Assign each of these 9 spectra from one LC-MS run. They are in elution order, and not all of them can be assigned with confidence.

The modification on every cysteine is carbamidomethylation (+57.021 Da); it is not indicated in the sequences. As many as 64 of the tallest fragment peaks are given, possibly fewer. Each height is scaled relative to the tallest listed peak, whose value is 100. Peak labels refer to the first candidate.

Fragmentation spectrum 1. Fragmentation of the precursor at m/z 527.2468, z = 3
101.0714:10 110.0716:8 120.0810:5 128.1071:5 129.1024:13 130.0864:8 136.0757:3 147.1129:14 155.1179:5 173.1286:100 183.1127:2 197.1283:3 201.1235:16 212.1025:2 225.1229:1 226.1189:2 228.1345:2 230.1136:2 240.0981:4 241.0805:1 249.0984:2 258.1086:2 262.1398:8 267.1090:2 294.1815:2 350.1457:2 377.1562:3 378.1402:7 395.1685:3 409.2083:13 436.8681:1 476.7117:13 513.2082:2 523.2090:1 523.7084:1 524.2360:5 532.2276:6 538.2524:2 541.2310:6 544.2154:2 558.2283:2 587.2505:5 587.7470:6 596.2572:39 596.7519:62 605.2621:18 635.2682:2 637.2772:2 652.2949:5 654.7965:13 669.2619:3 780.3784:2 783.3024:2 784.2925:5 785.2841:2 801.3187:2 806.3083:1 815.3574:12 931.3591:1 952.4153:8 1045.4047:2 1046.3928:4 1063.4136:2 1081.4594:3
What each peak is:
- 101.07: immonium Q
- 110.07: immonium H
- 120.08: immonium F
- 129.10: y1-H2O
- 130.09: y1-NH3
- 136.08: immonium Y
- 147.11: y1
- 173.13: internal-TV-CO
- 183.11: internal-TV-H2O
- 201.12: internal-TV
- 228.13: internal-VQ
- 230.11: internal-QE-CO
- 240.10: internal-QE-H2O
- 249.10: internal-EH-H2O
- 258.11: internal-QE
- 262.14: y2
- 267.11: internal-EH
- 377.16: internal-QEH-H2O
- 395.17: internal-QEH
- 409.21: y3
- 436.87: y10^3
- 476.71: y7^2
- 524.24: y4
- 532.23: y8-H2O^2
- 541.23: y8^2
- 544.22: internal-HYQD
- 558.23: internal-QEHY
- 596.26: y9-H2O^2
- 596.75: y9-NH3^2
- 605.26: y9^2
- 635.27: y5-NH3
- 652.29: y5
- 654.80: y10^2
- 815.36: y6
- 952.42: y7
- 1081.46: y8
Candidate: [Acetyl]-KTVQEHYQDFDK
Estimated probability: 80%
Close rivals: K[Acetyl]TVQEHYQDFDK (10%)
Positional isomers that this scan does not fully resolve.

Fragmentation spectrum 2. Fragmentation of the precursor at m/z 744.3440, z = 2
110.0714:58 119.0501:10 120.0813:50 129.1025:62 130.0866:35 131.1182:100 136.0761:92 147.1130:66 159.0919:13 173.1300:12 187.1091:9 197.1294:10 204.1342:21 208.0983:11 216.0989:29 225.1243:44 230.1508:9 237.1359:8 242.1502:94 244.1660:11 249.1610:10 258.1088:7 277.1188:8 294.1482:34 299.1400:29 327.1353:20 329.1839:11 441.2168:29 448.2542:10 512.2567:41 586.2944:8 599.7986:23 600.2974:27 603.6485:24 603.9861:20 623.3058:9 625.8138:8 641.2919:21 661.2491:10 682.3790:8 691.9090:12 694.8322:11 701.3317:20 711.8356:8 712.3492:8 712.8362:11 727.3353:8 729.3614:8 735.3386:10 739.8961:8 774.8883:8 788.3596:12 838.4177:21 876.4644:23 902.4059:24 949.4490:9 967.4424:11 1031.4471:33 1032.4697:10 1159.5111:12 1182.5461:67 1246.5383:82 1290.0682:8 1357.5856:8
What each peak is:
- 120.08: immonium F
- 129.10: y1-H2O
- 130.09: y1-NH3
- 147.11: y1
- 216.10: internal-QS
- 225.12: b2-NH3
- 230.15: y2-CH4SO
- 242.15: b2
- 258.11: internal-QE
- 277.12: y2-NH3
- 294.15: y2
- 329.18: b3
- 441.22: y3
- 448.25: y4-CH4SO
- 512.26: y4
- 641.29: y5
- 712.35: parent-CH4SO^2
- 735.34: parent-H2O^2
- 788.36: y6
- 902.41: y7
- 1031.45: y8
- 1159.51: y9
- 1182.55: y10-CH4SO
- 1246.54: y10
- 1357.59: y11-NH3
Candidate: LQSQENFEAFM[Oxidation]K
Estimated probability: 99%
Close rivals: nothing close
Theoretical neutral mass: 1486.6762 Da

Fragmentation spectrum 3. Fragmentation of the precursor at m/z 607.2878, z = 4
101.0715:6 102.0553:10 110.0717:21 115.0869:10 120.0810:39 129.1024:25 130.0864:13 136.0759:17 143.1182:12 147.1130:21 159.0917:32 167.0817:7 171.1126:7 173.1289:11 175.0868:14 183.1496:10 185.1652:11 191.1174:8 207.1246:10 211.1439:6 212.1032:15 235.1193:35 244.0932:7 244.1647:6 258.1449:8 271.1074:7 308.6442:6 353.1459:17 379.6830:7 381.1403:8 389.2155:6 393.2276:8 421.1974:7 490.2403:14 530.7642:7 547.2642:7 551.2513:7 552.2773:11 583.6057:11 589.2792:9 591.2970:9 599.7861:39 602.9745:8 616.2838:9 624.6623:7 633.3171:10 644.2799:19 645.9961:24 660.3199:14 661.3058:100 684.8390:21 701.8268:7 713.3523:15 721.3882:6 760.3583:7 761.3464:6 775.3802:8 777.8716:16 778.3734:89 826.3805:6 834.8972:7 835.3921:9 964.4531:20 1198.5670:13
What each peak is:
- 101.07: immonium Q
- 102.06: immonium E
- 110.07: immonium H
- 120.08: immonium F
- 129.10: y1-H2O
- 130.09: y1-NH3
- 136.08: immonium Y
- 143.12: internal-GL-CO
- 147.11: y1
- 159.09: immonium W
- 171.11: internal-GL
- 183.15: internal-LP-CO
- 191.12: a2
- 207.12: internal-PH-CO
- 211.14: internal-LP
- 212.10: internal-NP
- 235.12: internal-PH
- 244.09: internal-GEG
- 258.14: y2-NH3
- 379.68: b7^2
- 389.22: y3
- 421.20: internal-PHW
- 490.24: b4
- 547.26: b5
- 552.28: y4
- 589.28: y15^3
- 599.79: y9^2
- 644.28: b6-NH3
- 661.31: b6
- 684.84: y11^2
- 760.36: y20^3
- 761.35: y6-NH3
- 777.87: y13^2
- 778.37: y6
- 826.38: y14-NH3^2
- 834.90: y14^2
- 835.39: y14^2 isotope
- 964.45: y7
- 1198.57: y9
Candidate: FARN[Deamidated]GNPNGEGLPHWPEYNQK
Estimated probability: 99%
Close rivals: nothing close
Theoretical neutral mass: 2425.1200 Da

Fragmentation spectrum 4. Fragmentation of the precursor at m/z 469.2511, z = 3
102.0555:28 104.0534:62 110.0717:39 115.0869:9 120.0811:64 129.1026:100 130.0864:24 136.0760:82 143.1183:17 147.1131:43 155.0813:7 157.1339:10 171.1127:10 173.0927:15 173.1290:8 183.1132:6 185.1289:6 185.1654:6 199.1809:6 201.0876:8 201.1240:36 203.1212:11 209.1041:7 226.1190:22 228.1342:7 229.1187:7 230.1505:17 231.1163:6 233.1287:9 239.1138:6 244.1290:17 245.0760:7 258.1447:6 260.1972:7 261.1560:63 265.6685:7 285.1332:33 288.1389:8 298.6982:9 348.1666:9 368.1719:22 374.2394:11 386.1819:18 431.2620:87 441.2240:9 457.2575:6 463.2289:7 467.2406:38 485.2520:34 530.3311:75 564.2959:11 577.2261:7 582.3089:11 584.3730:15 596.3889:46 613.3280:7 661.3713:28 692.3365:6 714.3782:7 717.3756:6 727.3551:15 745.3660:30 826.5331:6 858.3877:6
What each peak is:
- 104.05: immonium M
- 110.07: immonium H
- 120.08: immonium F
- 129.10: y1-H2O
- 130.09: y1-NH3
- 136.08: immonium Y
- 143.12: internal-GI-CO
- 147.11: y1
- 171.11: internal-GI
- 173.13: internal-TV-CO
- 183.11: internal-TV-H2O
- 201.12: internal-TV
- 203.12: internal-MV-CO
- 228.13: internal-IN
- 231.12: internal-MV
- 239.11: internal-HT
- 244.13: y2-NH3
- 261.16: y2
- 265.67: y5^2
- 285.13: b2
- 288.14: internal-MVG
- 368.17: b3-H2O
- 374.24: y3
- 386.18: b3
- 431.26: y4
- 457.26: a4
- 467.24: b4-H2O
- 485.25: b4
- 530.33: y5
- 564.30: b5-H2O
- 582.31: b5
- 661.37: y6
- 717.38: a6
- 727.36: b6-H2O
- 745.37: b6
Candidate: FHTVPYMVGINK
Estimated probability: 90%
Close rivals: nothing close
Theoretical neutral mass: 1404.7224 Da

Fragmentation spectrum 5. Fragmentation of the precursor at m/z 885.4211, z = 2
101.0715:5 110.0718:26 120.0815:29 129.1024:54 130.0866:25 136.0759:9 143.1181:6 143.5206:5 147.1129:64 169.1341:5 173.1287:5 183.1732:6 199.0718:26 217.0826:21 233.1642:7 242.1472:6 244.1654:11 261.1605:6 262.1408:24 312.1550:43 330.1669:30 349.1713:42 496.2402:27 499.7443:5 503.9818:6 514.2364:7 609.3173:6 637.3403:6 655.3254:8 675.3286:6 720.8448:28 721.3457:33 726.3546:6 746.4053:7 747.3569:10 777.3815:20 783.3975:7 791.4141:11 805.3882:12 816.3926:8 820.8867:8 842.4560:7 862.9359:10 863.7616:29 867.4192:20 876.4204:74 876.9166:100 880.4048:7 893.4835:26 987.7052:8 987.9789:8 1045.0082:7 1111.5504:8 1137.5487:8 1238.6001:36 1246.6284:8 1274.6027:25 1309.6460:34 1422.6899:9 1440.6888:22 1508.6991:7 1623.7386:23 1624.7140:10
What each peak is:
- 101.07: immonium Q
- 120.08: immonium F
- 129.10: y1-H2O
- 130.09: y1-NH3
- 147.11: y1
- 199.07: b2-H2O
- 217.08: b2
- 233.16: internal-LF-CO
- 261.16: internal-LF
- 262.14: y2
- 312.16: b3-H2O
- 330.17: b3
- 349.17: y3
- 496.24: y4
- 514.24: b5-H2O
- 609.32: y5
- 655.33: y11^2
- 720.84: y12^2
- 721.35: y12^2 isotope
- 777.38: y13^2
- 820.89: y14^2
- 876.42: parent-H2O^2
- 876.92: parent-NH3^2
- 893.48: y7
- 1137.55: y9
- 1238.60: y10
- 1274.60: b11
- 1309.65: y11
- 1422.69: y12-H2O
- 1440.69: y12
- 1508.70: b13
- 1623.74: b14
Candidate: ESIMATEDRQLFSDK
Estimated probability: 99%
Close rivals: nothing close
Theoretical neutral mass: 1768.8302 Da

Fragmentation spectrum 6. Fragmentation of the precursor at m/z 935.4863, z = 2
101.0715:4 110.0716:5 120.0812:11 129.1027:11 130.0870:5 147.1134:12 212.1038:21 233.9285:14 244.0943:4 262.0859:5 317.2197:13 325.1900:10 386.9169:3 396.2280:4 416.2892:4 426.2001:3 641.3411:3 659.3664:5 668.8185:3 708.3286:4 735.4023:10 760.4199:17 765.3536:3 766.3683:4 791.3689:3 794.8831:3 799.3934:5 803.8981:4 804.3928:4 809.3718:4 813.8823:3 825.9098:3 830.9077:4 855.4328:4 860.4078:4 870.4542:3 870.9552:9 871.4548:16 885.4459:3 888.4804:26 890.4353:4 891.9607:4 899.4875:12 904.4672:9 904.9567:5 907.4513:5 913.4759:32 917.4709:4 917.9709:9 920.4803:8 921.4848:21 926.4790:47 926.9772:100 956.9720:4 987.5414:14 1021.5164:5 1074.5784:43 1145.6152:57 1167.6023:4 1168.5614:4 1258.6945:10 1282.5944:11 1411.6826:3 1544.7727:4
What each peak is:
- 101.07: immonium Q
- 129.10: y1-H2O
- 130.09: y1-NH3
- 147.11: y1
- 212.10: internal-NP
- 244.09: internal-NE
- 317.22: y3
- 416.29: y4
- 659.37: y6
- 708.33: b6-NH3
- 735.40: y14^2
- 760.42: y7
- 870.45: y8-H2O
- 871.45: y8-NH3
- 888.48: y8
- 926.48: parent-H2O^2
- 926.98: parent-NH3^2
- 987.54: y9
- 1074.58: y10
- 1145.62: y11
- 1258.69: y12
Candidate: [Acetyl]-LMNPNIASVQTNEVGLK
Estimated probability: 90%
Close rivals: nothing close
Theoretical neutral mass: 1868.9666 Da

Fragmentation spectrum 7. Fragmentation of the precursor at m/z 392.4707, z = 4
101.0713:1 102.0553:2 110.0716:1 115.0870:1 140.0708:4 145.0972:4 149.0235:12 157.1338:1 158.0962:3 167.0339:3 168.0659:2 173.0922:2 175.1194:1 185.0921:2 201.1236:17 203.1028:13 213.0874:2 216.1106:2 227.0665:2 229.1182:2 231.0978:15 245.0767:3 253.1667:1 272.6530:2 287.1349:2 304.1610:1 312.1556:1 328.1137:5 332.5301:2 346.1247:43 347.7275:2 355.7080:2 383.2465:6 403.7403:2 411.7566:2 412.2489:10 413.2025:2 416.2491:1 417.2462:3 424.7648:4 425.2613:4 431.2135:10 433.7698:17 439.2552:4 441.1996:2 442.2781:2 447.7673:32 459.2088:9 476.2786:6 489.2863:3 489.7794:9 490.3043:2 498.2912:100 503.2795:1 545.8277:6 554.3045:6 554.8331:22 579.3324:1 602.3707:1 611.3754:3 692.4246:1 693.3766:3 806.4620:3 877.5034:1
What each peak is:
- 102.06: immonium E
- 110.07: immonium H
- 145.10: internal-TA-CO
- 173.09: internal-TA
- 201.12: internal-DI-CO
- 203.10: a2
- 213.09: b2-H2O
- 227.07: internal-ED-H2O
- 229.12: internal-DI
- 231.10: b2
- 245.08: internal-ED
- 287.13: y2-NH3
- 304.16: y2
- 328.11: b3-H2O
- 332.53: y8^3
- 346.12: b3
- 355.71: y5^2
- 412.25: y6^2
- 417.25: y3
- 431.21: a4
- 439.26: y7-NH3^2
- 441.20: b4-H2O
- 442.28: internal-TAIR
- 447.77: y7^2
- 459.21: b4
- 489.29: y8-H2O^2
- 489.78: y8-NH3^2
- 498.29: y8^2
- 545.83: y9-H2O^2
- 554.30: y4
- 554.83: y9^2
- 602.37: y10-H2O^2
- 611.38: y10^2
- 693.38: y5-NH3
- 806.46: y6-NH3
- 877.50: y7-NH3
Candidate: TEDIITAIRHLRE
Estimated probability: 99%
Close rivals: nothing close
Theoretical neutral mass: 1565.8526 Da

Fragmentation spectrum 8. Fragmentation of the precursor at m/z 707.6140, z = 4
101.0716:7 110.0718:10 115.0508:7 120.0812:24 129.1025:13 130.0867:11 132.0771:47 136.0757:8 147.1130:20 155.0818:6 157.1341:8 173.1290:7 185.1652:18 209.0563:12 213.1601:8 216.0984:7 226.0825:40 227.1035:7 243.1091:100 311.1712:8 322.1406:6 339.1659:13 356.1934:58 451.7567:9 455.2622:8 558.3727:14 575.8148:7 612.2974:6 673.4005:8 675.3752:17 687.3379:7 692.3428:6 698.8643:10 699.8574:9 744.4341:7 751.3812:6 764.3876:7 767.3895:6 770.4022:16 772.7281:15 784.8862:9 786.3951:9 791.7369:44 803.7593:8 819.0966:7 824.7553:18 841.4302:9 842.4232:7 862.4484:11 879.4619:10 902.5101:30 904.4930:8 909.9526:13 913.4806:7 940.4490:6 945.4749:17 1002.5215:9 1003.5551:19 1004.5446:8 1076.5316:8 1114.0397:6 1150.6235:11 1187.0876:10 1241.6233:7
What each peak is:
- 101.07: immonium Q
- 110.07: immonium H
- 120.08: immonium F
- 129.10: y1-H2O
- 130.09: y1-NH3
- 147.11: y1
- 155.08: internal-GP
- 173.13: y3^2
- 185.17: internal-LV-CO
- 213.16: internal-LV
- 226.08: b2-NH3
- 227.10: internal-PE
- 243.11: b2
- 339.17: b3-NH3
- 356.19: b3
- 451.76: y9^2
- 455.26: b4
- 558.37: y5
- 575.81: y11^2
- 673.40: y6
- 698.86: y13^2
- 744.43: y7
- 772.73: y22^3
- 784.89: y15^2
- 791.74: y23^3
- 824.76: y24^3
- 841.43: y16^2
- 862.45: y25^3
- 902.51: y9
- 909.95: y17^2
- 913.48: y18-CH4SO^2
- 945.47: y18^2
- 1003.56: y10
- 1150.62: y11
- 1187.09: y23^2
Candidate: NQLVGPESIAHIGDVM[Oxidation]FTGTADGRVVK
Estimated probability: 99%
Close rivals: nothing close
Theoretical neutral mass: 2826.4334 Da

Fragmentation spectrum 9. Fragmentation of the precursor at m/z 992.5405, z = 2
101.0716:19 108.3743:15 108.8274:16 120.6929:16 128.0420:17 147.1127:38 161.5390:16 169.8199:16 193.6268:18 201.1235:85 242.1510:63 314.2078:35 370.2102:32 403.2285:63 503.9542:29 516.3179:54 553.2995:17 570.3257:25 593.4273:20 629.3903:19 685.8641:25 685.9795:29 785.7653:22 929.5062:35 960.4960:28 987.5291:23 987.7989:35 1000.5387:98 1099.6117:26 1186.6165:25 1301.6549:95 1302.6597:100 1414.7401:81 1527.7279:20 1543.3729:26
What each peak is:
- 101.07: immonium Q
- 147.11: y1
- 201.12: b2
- 242.15: internal-LQ
- 314.21: b3
- 370.21: internal-LQQ
- 403.23: y4
- 516.32: y5
- 553.30: b5-NH3
- 570.33: b5
- 629.39: y6
- 929.51: y9
- 1000.54: y10
- 1099.61: y11
- 1301.65: y13
- 1302.66: y13 isotope
- 1414.74: y14
Candidate: TVLQQIDSVANADIINAAK
Estimated probability: 99%
Close rivals: nothing close
Theoretical neutral mass: 1983.0637 Da

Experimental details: The sample comes from Homo sapiens. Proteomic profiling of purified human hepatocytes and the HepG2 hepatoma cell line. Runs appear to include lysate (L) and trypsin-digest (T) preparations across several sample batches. Sample details: method: Q Exactive, LC-MS/MS. MS/MS fragmentation: HCD.